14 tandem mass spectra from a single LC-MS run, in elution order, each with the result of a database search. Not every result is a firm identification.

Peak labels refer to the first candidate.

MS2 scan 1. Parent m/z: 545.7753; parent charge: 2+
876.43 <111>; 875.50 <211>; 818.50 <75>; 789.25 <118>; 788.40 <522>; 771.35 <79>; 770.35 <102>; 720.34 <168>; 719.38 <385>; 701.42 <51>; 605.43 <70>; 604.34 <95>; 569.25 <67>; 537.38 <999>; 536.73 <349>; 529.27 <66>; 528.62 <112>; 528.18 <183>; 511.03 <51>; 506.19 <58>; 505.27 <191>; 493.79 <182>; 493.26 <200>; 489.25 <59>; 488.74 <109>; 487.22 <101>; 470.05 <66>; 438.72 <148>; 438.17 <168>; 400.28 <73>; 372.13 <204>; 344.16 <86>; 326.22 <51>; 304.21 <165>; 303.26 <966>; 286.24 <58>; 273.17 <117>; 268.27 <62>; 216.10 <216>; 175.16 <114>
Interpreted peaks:
- 175.16: y1 +R
- 303.26: y2 +K
- 505.27: y4 +SD
- 604.34: y5 +V
- 719.38: y6 +D
- 818.50: y7 +V
- 875.50: y8 +G
- 438.17: y8++
- 488.74: y9++ +T
- 216.10: b2 +NT
- 273.17: b3 +G
- 372.13: b4 +V
- 487.22: b5 +D
- 788.40: b8 +VSD
- 286.24: y2-NH3
- 400.28: y3-H2O
- 701.42: y6-H2O
- 569.25: b6-NH3
- 770.35: b8-H2O
- 344.16: a4
- 536.73: p-H2O++
- 506.19: y4 iso1
- 720.34: y6 iso1
- 789.25: b8 iso1
- 876.43: y8 iso1
Shortlist:
1. NTGVDVSDKR - 99%
Order taken from the database: S7-D8

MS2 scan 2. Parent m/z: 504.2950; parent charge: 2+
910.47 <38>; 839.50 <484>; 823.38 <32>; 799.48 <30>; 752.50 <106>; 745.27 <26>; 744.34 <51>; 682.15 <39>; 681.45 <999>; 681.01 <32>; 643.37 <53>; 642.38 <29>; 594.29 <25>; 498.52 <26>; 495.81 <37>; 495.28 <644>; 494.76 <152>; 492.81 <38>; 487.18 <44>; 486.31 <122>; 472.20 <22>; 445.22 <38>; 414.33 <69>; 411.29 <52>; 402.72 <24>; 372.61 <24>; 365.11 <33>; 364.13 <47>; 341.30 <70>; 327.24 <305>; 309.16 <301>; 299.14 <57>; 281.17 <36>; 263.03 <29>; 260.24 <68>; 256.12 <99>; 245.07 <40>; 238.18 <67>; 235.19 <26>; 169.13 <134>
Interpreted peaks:
- 414.33: y4
- 681.45: y7 +PVA
- 341.30: y7++
- 752.50: y8 +A
- 839.50: y9 +S
- 910.47: y10 +A
- 169.13: b2 +PA
- 256.12: b3 +S
- 327.24: b4 +A
- 594.29: b7 +PVA
- 238.18: b3-H2O
- 309.16: b4-H2O
- 495.28: p-H2O++
Shortlist:
1. PASAPVAPVAK - 99%
Order taken from the database: P5-A7, P8-K11

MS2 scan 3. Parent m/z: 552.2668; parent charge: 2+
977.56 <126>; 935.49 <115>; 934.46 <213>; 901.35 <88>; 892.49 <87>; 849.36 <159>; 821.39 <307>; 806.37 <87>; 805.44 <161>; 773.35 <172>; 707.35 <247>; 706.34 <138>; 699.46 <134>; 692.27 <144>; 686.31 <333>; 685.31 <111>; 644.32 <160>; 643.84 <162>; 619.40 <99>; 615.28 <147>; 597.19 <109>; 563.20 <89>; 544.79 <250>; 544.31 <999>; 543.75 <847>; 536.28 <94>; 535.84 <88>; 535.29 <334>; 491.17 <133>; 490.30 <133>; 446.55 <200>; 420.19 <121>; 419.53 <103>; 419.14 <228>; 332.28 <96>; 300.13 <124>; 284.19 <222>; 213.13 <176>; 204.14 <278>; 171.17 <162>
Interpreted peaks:
- 204.14: y2 +GK
- 332.28: y3 +Q
- 419.14: y4 +S
- 490.30: y5 +A
- 619.40: y6 +E
- 706.34: y7 +S
- 213.13: b2 +[Formyl]-AI
- 284.19: b3 +A
- 685.31: b7
- 597.19: b6-NH3
- 543.75: p-H2O++
Shortlist:
1. [Formyl]-AIANSEASQGK - 80%
2. none of these - 20%

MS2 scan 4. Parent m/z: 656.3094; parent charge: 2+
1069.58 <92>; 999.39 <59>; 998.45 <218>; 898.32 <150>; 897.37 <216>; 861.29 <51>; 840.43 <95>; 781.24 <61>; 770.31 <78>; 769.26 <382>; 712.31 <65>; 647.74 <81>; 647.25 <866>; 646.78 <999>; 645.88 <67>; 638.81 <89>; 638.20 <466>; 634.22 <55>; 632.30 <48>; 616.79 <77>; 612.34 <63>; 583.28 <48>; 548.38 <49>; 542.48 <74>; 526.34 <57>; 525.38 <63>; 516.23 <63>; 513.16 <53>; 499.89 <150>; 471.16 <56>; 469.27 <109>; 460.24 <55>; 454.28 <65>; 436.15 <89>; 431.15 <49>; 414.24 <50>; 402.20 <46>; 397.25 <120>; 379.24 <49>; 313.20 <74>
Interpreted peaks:
- 469.27: y3 +YMR
- 712.31: y5 +NE
- 769.26: y6 +G
- 840.43: y7 +A
- 897.37: y8 +G
- 998.45: y9 +T
- 499.89: y9++
- 313.20: b3 +QAL
- 414.24: b4 +T
- 471.16: b5 +G
- 397.25: b4-NH3
- 454.28: b5-NH3
- 525.38: b6-NH3
- 646.78: p-H2O++
- 770.31: y6 iso1
- 898.32: y8 iso1
- 999.39: y9 iso1
Shortlist:
1. QALTGAGNEYMR at M+1 - 99%
Order taken from the database: Q1-L3, N8-E9, Y10-R12

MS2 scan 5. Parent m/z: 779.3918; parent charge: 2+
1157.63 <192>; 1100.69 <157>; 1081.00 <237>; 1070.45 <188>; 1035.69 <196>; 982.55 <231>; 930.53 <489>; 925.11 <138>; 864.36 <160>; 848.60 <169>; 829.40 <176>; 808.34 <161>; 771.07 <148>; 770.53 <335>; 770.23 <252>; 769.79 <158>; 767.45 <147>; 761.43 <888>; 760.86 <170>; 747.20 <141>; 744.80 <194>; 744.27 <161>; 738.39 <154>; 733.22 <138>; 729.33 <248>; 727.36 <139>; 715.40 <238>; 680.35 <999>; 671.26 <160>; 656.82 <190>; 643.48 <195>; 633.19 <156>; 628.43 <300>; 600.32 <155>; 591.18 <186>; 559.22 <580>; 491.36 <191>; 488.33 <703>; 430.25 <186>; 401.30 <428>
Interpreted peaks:
- 401.30: y3 +PER
- 488.33: y4 +S
- 559.22: y5 +A
- 715.40: y7 +GV
- 829.40: y8 +N
- 930.53: y9 +T
- 1100.69: y11 +GL
- 680.35: y14++ +SGN[Deamidated]
- 628.43: b7
- 729.33: b8 +T
- 1070.45: b12
- 1157.63: b13 +S
- 982.55: b11-NH3
- 430.25: a5
- 600.32: a7
- 770.53: p-H2O++
Shortlist:
1. VVSGN[Deamidated]GLTNGVASPER - 95%
Order taken from the database: S3-N5, G6-L7, G10-V11, P14-R16

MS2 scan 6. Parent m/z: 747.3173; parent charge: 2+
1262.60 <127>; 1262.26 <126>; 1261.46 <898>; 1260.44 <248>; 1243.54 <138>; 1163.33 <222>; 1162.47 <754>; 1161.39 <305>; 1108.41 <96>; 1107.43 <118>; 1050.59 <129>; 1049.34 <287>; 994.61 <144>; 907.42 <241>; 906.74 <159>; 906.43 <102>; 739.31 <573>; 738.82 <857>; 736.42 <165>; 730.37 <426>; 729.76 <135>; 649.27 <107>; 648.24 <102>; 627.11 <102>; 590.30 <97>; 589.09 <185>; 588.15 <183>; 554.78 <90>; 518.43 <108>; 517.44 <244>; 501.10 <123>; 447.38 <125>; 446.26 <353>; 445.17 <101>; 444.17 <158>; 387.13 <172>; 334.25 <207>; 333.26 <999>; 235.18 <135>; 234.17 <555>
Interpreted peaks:
- 234.17: y2 +SK
- 333.26: y3 +V
- 446.26: y4 +I
- 517.44: y5 +A
- 648.24: y6 +M
- 906.74: y9 +GNS
- 1050.59: y11 +GS
- 1107.43: y12 +G
- 387.13: b4
- 444.17: b5 +G
- 501.10: b6 +G
- 588.15: b7 +S
- 1161.39: b13
- 1260.44: b14 +V
- 627.11: b8-H2O
- 1243.54: b14-NH3
- 447.38: y4 iso1
- 518.43: y5 iso1
- 1108.41: y12 iso1
Shortlist:
1. C[Pyro-carbamidomethyl]GDAGGSGNSMAIVSK - 70%
2. none of these - 30%

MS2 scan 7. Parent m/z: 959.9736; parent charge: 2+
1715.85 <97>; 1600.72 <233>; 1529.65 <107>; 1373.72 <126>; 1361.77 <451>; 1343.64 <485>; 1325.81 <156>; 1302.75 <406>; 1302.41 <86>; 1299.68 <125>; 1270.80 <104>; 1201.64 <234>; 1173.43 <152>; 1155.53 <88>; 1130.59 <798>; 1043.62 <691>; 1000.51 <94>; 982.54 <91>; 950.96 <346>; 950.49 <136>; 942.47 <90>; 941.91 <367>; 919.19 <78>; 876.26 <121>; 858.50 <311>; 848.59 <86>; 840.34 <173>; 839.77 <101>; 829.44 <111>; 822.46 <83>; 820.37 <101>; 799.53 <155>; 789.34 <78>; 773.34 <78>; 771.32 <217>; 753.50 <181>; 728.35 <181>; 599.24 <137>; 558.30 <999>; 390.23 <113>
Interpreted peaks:
- 390.23: y4
- 558.30: y6 +PA
- 728.35: y8 +GL
- 799.53: y9 +A
- 1043.62: y11 +PF
- 1130.59: y12 +S
- 1201.64: y13 +A
- 1302.75: y14 +T
- 1373.72: y15 +A
- 789.34: b10
- 876.26: b11 +S
- 1361.77: b16
- 1529.65: b18 +PA
- 1600.72: b19 +A
- 1715.85: b20 +N[Deamidated]
- 829.44: y19-H2O++
- 599.24: b8-H2O
- 771.32: b10-H2O
- 858.50: b11-H2O
- 1173.43: b14-H2O
- 1343.64: b16-H2O
- 950.96: p-H2O++
Shortlist:
1. AATSGGTATASPFAGLPAAN[Deamidated]GK - 95%
Order taken from the database: A1-T7, P12-F13, G15-L16, P17-A18, G21-K22

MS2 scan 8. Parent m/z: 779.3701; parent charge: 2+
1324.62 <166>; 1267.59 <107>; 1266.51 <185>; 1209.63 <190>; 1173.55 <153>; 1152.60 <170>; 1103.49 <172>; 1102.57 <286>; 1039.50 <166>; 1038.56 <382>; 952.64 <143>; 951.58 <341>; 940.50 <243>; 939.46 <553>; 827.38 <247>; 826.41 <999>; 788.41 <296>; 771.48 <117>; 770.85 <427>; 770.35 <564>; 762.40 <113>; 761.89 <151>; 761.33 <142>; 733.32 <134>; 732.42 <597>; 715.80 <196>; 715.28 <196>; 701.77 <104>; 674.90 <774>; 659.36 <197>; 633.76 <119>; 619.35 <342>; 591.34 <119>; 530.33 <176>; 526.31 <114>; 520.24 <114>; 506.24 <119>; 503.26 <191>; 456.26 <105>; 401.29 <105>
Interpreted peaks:
- 526.31: y4
- 826.41: y7 +N[Deamidated]GQ
- 939.46: y8 +I
- 1102.57: y9 +Y
- 1173.55: y10 +A
- 456.26: b5
- 619.35: b6 +Y
- 732.42: b7 +I
- 1324.62: b12
- 591.34: a6
- 770.35: p-H2O++
- 733.32: b7 iso1
- 827.38: y7 iso1
- 940.50: y8 iso1
- 1103.49: y9 iso1
Shortlist:
1. GVIDAYIN[Deamidated]GQYESK - 85%
2. GVIDAYINGQ[Deamidated]YESK - 10%
Order taken from the database: G1-D4, N8-Q10, Y11-E12, S13-K14

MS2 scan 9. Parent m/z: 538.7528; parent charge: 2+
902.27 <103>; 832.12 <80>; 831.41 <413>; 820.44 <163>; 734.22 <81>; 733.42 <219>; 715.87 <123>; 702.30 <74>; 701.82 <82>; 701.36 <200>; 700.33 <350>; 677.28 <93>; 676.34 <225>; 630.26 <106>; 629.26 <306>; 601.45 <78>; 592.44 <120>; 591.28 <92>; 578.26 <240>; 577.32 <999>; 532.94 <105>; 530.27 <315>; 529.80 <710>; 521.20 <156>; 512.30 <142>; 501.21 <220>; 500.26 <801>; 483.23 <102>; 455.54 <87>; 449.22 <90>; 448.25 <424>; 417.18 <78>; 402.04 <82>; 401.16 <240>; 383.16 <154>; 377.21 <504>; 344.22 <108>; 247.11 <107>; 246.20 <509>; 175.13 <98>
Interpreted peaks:
- 175.13: y1 +R
- 246.20: y2 +A
- 377.21: y3 +M
- 448.25: y4 +A
- 577.32: y5 +E
- 676.34: y6 +V
- 733.42: y7 +G
- 820.44: y8 +S
- 344.22: b3 +[Formyl]-IDS
- 401.16: b4 +G
- 500.26: b5 +V
- 629.26: b6 +E
- 700.33: b7 +A
- 831.41: b8 +M
- 902.27: b9 +A
- 383.16: b4-H2O
- 601.45: a6
- 529.80: p-H2O++
- 402.04: b4 iso1
- 449.22: y4 iso1
- 501.21: b5 iso1
- 578.26: y5 iso1
- 630.26: b6 iso1
- 677.28: y6 iso1
- 701.36: b7 iso1
- 734.22: y7 iso1
Shortlist:
1. [Formyl]-IDSGVEAMAR - 90%
Order taken from the database: I1-D2

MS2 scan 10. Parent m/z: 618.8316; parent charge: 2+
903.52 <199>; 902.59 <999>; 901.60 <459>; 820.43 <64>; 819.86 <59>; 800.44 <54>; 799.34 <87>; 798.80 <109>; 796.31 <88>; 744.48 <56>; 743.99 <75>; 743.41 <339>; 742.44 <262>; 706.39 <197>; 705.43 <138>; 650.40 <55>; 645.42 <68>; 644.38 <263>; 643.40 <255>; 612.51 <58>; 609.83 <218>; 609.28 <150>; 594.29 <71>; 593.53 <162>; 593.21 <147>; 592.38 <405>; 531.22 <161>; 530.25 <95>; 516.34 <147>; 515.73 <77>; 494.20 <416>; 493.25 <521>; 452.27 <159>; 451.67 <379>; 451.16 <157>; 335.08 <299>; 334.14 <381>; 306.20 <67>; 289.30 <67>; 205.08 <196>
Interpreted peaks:
- 289.30: y2 +NR
- 493.25: y4 +GF
- 592.38: y5 +V
- 705.43: y6 +I
- 901.60: y8 +PV
- 451.67: y8++
- 515.73: y9++ +E
- 205.08: b2 +FG
- 334.14: b3 +E
- 530.25: b5 +PV
- 643.40: b6 +I
- 742.44: b7 +V
- 799.34: b8 +G
- 306.20: a3
- 593.21: y5 iso1
- 800.44: b8 iso1
Shortlist:
1. FGEPVIVGFNR at M+2 - 99%
Order taken from the database: F1-G2, P4-V5, N10-R11

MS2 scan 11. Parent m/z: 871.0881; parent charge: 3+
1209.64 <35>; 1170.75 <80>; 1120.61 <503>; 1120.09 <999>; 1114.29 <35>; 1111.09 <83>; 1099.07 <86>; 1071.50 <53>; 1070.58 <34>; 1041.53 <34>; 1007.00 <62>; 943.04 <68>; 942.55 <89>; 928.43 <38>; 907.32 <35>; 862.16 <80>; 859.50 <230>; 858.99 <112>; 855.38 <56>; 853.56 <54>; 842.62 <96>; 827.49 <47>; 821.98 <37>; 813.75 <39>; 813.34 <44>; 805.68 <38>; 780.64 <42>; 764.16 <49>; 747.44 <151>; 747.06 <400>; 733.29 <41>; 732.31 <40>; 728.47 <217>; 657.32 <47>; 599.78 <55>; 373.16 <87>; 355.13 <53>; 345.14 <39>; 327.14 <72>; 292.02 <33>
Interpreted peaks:
- 728.47: y7
- 827.49: y8 +V
- 1070.58: y10 +DK
- 599.78: y11++ +K
- 657.32: y12++ +D
- 842.62: y15++ +WLA
- 1007.00: y18++ +EEA
- 1071.50: y19++ +E
- 1120.09: y20++ +P
- 747.06: y20+++
- 1170.75: y21++ +T
- 373.16: b3 +[Formyl]-ENT
- 928.43: b8
- 1114.29: b9 +W
- 1111.09: y20-H2O++
- 355.13: b3-H2O
- 1209.64: b10-H2O
- 345.14: a3
- 942.55: y17++ or b16++
Shortlist:
1. [Formyl]-ENTPEEEAWLADKDKVPIWAGGK - 85%
2. none of these - 15%
Order taken from the database: E1-N2, E6-A8, L10-A11, D14-K15, P17-K23

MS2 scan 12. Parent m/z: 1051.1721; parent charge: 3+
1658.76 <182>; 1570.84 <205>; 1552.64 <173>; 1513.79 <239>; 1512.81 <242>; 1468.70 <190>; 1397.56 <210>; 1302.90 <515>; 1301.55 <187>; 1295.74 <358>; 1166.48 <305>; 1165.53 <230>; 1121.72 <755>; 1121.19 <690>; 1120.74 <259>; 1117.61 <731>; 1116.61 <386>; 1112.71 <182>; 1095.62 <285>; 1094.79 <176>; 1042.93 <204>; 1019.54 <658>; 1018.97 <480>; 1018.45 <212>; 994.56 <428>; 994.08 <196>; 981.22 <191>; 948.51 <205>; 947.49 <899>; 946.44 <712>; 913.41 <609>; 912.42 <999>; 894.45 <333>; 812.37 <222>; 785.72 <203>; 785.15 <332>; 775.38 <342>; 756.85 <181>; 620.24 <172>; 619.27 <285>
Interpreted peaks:
- 619.27: y7
- 775.38: y9 +GV
- 946.44: y11 +GN
- 1116.61: y13 +GI
- 1301.55: y15 +GQ
- 756.85: y17++ +PL
- 785.15: y18++ +G
- 994.08: y22++
- 1120.74: y25++ +PGV
- 912.42: b8
- 1165.53: b11 +PGV
- 1018.97: b20++
- 1295.74: b27++
- 1094.79: b22-H2O++
- 913.41: b8 iso1
Shortlist:
1. GHPEFGWTPGVESTTGPLGQGIGNGVGMAAAAK - 90%
Order taken from the database: G1-T8, P9-V11, E12-T15, P17-L18, G19-Q20, G21-I22, G23-N24, G25-V26, M28-K33

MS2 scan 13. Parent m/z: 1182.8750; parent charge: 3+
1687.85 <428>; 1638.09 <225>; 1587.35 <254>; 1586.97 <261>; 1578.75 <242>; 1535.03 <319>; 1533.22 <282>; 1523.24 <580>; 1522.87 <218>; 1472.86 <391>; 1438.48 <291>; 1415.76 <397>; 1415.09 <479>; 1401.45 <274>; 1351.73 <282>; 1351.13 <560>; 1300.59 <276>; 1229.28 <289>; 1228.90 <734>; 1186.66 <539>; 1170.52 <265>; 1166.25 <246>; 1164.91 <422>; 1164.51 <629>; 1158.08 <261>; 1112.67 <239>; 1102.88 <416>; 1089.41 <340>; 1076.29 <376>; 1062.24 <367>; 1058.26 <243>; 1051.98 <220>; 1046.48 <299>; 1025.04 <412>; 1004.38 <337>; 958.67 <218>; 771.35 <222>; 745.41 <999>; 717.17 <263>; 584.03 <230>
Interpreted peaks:
- 745.41: y6
- 1186.66: y10
- 1687.85: y15
- 1351.13: y24++
- 1415.09: y26++ +GA
- 1472.86: y27++ +D
- 1523.24: y28++ +T
- 1587.35: y29++ +Q
- 717.17: b7
- 1051.98: b20++
- 1401.45: b27++
- 1089.41: y9 or b11
- 1228.90: b24++ or y22++
Shortlist:
1. TAAEQTDGADEPTTYVHAPFSLGPC[Carbamidomethyl]ALPAEC[Carbamidomethyl]LR at M+1 - 90%
Order taken from the database: T1-E4, G8-A9, D10-A18, P19-F20, S21-G23, P24-L27, P28-R33

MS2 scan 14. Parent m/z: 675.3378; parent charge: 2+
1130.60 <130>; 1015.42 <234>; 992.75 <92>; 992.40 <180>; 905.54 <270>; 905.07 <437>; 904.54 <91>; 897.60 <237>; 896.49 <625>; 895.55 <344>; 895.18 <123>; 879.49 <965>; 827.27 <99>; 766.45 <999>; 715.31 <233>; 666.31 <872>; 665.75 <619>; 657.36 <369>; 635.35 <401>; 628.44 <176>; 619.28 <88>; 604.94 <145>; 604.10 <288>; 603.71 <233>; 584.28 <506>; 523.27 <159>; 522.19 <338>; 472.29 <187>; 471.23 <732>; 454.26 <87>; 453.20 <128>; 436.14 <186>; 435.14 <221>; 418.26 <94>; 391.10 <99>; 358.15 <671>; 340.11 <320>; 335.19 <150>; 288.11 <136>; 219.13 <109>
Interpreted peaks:
- 335.19: y3 +STK
- 472.29: y4 +H
- 635.35: y5 +Y
- 766.45: y6 +M
- 879.49: y7 +L
- 992.40: y8 +L
- 358.15: b3 +[Formyl]-LSE
- 471.23: b4 +L
- 584.28: b5 +L
- 715.31: b6 +M
- 1015.42: b8 +YH
- 340.11: b3-H2O
- 453.20: b4-H2O
- 666.31: p-H2O++
Shortlist:
1. [Formyl]-LSELLMYHSTK - 90%
Order taken from the database: L1-E3, S9-K11

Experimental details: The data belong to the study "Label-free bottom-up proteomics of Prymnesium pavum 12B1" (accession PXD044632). Organism(s): Prymnesium parvum. Sample conditions: strain: 12B1; material: lyophilized cell pellet; extract: tryptic peptides (urea/SDS lysate). Digestion protease: trypsin. Run on Orbitrap Fusion, fragmented with CID. Fragments were measured at unit resolution, so match them within 0.5 m/z.